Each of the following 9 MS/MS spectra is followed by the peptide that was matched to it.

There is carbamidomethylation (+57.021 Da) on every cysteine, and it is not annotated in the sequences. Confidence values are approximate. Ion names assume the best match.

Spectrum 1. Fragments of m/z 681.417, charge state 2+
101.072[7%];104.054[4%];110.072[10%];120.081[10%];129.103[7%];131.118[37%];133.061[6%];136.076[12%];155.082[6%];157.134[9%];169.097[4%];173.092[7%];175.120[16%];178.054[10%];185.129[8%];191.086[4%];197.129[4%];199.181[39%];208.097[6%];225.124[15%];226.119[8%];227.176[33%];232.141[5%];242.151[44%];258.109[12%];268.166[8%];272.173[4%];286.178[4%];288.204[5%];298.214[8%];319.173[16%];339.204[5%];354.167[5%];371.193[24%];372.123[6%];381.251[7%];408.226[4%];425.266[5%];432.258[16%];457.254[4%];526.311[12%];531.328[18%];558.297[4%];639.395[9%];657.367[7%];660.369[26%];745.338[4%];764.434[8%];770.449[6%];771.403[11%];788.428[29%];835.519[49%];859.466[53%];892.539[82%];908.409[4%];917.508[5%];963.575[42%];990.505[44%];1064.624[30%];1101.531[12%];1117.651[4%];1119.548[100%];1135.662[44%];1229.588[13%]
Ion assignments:
y1+ 175.120
y2+ 288.204
y3+ 425.266
y4+ 526.311
y5+ 639.395
y7+ 835.519
y8+ 892.539
y9+ 963.575
y10+ 1064.624
y11+ 1135.662
b2+ 227.176
b3+ 298.214
y11-H2O+ 1117.651
b4-H2O+ 381.251
a2+ 199.181
internal-AGP 226.119
internal-LAT-H2O 268.166
internal-LAT 286.178
imm H 110.072
Top hit: LLATAGPVLTHLR (99%)

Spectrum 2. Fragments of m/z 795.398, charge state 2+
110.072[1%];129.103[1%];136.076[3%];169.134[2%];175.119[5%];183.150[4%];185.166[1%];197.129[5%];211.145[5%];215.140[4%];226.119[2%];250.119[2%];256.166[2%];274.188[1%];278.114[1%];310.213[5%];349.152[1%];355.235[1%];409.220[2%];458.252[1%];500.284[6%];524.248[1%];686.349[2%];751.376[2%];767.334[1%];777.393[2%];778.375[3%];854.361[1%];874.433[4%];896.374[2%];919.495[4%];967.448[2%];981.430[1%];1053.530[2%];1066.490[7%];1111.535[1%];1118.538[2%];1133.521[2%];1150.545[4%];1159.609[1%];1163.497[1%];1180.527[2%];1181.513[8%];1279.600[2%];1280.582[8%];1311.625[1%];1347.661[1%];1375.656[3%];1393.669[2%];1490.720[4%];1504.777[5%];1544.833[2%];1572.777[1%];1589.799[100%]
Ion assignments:
y1+ 175.119
y3+ 409.220
y4+ 524.248
y6+ 767.334
y7+ 896.374
y9+ 1066.490
y10+ 1180.527
y11+ 1279.600
b2+ 197.129
b3+ 310.213
y10-NH3+ 1163.497
y12-NH3+ 1375.656
a2+ 169.134
Top hit: VPIVNGIEQDDFSR as its M+1 isotope (90%)

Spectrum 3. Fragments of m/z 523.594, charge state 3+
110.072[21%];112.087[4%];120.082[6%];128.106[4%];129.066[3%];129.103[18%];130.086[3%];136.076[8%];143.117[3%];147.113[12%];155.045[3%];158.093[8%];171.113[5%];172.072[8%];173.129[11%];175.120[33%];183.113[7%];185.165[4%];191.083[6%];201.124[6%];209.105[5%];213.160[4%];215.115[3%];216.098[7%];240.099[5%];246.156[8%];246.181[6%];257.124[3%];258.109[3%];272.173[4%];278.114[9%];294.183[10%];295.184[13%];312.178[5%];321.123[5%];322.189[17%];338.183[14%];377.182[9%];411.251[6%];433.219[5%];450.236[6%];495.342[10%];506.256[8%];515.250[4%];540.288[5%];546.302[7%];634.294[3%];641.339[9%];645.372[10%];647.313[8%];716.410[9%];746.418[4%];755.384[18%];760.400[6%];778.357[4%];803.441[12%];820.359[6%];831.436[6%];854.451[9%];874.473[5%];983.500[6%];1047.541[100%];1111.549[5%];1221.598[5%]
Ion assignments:
y1+ 175.120
y2+ 312.178
y3+ 411.251
y4+ 540.288
y5+ 641.339
y6+ 755.384
y7+ 854.451
y8+ 983.500
y9+ 1111.549
b2+ 201.124
y1-NH3+ 158.093
y10-H2O+ 1221.598
b2-H2O+ 183.113
a2+ 173.129
imm H 110.072
imm R-NH3 112.087
Top hit: VTEQQEVNTEVHR (99%)

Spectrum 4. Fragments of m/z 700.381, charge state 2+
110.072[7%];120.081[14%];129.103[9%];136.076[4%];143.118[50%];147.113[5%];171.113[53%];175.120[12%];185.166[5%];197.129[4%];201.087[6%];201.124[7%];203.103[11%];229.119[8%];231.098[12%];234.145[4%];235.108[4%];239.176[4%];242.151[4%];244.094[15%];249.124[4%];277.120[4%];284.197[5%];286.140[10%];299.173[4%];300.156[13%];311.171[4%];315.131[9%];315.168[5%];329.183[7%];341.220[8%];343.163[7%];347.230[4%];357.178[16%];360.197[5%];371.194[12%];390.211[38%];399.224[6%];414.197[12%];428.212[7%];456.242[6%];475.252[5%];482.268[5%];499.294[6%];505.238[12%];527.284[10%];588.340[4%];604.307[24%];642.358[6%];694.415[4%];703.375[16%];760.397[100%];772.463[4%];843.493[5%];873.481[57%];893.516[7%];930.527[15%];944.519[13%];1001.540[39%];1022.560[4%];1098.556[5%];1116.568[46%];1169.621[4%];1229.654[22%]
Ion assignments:
y1+ 175.120
y4+ 390.211
y5+ 505.238
y6+ 604.307
y7+ 703.375
y8+ 760.397
y9+ 873.481
y10+ 944.519
y11+ 1001.540
y12+ 1116.568
y13+ 1229.654
b2+ 171.113
b3+ 284.197
b4+ 399.224
b5+ 456.242
b6+ 527.284
y12-H2O+ 1098.556
a2+ 143.118
internal-LD-CO 201.124
internal-LD 229.119
internal-GAL 242.151
internal-DGA 244.094
internal-LDG 286.140
internal-GALG 299.173
internal-ALGV 341.220
internal-VDAG 343.163
internal-LDGA 357.178
internal-GVVD 371.194
Top hit: AVLDGALGVVDAGSR (99%)

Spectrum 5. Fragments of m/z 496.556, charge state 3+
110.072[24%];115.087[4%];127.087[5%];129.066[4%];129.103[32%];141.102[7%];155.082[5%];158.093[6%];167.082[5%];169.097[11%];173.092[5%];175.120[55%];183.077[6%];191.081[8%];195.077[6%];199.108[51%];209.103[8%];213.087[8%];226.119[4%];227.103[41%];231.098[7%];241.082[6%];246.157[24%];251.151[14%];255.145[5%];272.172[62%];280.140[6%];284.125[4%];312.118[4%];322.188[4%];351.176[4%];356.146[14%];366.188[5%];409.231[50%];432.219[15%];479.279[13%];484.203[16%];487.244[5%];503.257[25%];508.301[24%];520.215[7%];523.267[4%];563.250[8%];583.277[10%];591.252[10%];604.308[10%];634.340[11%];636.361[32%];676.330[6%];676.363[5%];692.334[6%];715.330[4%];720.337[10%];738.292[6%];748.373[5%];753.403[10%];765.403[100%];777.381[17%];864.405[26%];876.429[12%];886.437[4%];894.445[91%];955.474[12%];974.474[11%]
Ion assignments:
y1+ 175.120
y3+ 432.219
y4+ 503.257
y5+ 604.308
y1-NH3+ 158.093
y6-NH3+ 715.330
y8-CH4SO+ 886.437
b2-H2O+ 241.082
b3-H2O+ 312.118
b5-H2O+ 520.215
b6-H2O+ 591.252
b7-H2O+ 738.292
b9-H2O++ 484.203
a2+ 231.098
imm H 110.072
Top hit: EEAAHAM(ox)QTAQER (90%)

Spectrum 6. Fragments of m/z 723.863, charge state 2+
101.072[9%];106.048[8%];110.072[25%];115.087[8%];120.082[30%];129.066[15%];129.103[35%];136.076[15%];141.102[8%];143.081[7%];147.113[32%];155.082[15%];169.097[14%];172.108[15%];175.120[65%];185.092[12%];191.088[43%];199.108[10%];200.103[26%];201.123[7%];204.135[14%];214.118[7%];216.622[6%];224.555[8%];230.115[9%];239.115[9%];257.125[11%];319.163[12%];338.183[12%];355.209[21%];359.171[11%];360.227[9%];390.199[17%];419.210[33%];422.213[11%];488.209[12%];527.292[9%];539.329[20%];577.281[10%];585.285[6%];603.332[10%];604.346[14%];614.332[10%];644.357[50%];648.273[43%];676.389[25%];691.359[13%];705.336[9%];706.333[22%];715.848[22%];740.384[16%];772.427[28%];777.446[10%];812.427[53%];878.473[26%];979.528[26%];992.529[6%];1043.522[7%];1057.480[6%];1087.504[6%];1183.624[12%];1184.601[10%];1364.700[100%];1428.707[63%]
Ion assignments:
y1+ 175.120
y3+ 419.210
y5+ 603.332
y6+ 740.384
y9+ 1043.522
b2+ 200.103
b3+ 257.125
y3-CH4SO+ 355.209
y5-CH4SO+ 539.329
y6-CH4SO+ 676.389
y9-CH4SO+ 979.528
y11-CH4SO+ 1183.624
b3-H2O+ 239.115
b5-NH3+ 488.209
a1+ 101.072
a2+ 172.108
imm H 110.072
imm F 120.082
Top hit: QAGFTTTHALPM(ox)R (99%)

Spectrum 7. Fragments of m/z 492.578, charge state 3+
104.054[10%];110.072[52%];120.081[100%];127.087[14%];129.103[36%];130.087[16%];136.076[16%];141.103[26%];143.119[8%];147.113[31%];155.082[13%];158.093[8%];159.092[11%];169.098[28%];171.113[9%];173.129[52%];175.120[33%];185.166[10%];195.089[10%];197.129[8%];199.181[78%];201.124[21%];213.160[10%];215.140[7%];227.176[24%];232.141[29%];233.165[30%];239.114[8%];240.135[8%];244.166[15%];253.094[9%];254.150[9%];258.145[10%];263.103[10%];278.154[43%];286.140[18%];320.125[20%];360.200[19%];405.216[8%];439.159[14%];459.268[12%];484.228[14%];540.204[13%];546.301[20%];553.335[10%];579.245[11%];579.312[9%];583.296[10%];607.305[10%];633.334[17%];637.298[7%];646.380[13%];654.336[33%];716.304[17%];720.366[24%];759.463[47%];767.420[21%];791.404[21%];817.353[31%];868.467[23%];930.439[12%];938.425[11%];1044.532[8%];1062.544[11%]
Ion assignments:
y1+ 147.113
y2+ 278.154
y5+ 579.245
y6+ 716.304
y7+ 817.353
y8+ 930.439
y1-H2O+ 129.103
y1-NH3+ 130.087
a2+ 233.165
internal-DGL 286.140
internal-FDG 320.125
internal-HDAD 439.159
imm M 104.054
imm H 110.072
imm F 120.081
Top hit: IFDGLLTHDADMK (99%)

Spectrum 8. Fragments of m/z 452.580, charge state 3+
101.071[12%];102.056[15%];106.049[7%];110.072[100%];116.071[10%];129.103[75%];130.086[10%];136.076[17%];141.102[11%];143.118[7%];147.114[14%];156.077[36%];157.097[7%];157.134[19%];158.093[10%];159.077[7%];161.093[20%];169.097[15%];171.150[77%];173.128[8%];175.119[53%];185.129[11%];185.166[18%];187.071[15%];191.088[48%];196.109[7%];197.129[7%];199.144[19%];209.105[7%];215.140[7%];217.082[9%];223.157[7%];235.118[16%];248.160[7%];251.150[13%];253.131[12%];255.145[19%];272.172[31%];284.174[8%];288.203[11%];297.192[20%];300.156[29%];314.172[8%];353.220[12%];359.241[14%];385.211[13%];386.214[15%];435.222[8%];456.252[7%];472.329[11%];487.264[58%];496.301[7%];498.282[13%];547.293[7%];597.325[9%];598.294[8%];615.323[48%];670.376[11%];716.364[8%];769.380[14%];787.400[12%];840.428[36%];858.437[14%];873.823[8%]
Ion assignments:
y1+ 175.119
y2+ 272.172
y3+ 386.214
y4+ 487.264
y5+ 615.323
y6+ 716.364
y7+ 787.400
y8+ 858.437
b2+ 199.144
b3+ 314.172
b4+ 385.211
y1-NH3+ 158.093
y2-NH3+ 255.145
y5-NH3+ 598.294
y7-H2O+ 769.380
y8-H2O+ 840.428
a2+ 171.150
internal-DAI 300.156
imm Q 101.071
Top hit: VVDAIAATQTNPR (99%)

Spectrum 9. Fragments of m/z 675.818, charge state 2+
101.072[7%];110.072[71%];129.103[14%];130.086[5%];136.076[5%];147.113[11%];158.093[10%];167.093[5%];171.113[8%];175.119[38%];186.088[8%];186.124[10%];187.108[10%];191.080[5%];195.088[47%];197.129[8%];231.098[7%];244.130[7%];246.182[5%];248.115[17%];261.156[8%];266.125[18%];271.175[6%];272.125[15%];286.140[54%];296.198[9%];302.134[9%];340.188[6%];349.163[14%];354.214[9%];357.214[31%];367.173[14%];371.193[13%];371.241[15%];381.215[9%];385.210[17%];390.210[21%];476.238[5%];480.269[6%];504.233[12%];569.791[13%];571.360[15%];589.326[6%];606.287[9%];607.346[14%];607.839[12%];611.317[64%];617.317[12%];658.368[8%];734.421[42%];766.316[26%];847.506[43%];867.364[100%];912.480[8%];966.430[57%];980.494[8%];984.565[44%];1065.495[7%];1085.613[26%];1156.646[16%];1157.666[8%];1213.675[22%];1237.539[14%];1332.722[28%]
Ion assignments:
y1+ 175.119
y4+ 390.210
y6+ 606.287
y7+ 766.316
y8+ 867.364
y9+ 966.430
y10+ 1065.495
b2+ 171.113
b3+ 286.140
b4+ 385.210
y1-NH3+ 158.093
a4+ 357.214
internal-GDV 272.125
internal-GDVV 371.193
Top hit: IGDVVTCTDTGGR (99%)

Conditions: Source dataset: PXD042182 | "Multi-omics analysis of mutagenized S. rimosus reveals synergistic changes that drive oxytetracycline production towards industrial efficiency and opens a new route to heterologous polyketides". Species of origin: Streptomyces rimosus subsp. rimosus. Multi-omics comparison of wild-type Streptomyces rimosus with a classical-mutagenesis oxytetracycline hyperproducer, and a derivative in which the oxytetracycline cluster was deleted, grown in mannitol minimal medium. Label-free proteomes were taken during the oxytetracycline production phase (24 h) in biological triplicates. The runs here are MaxQuant peak-list partitions that each contain spectra from all samples. Proteins were subjected to digestion with trypsin. Instrument | Q Exactive HF. Processing: isotope clusters collapsed and converted to charge 1; other peaks left as measured.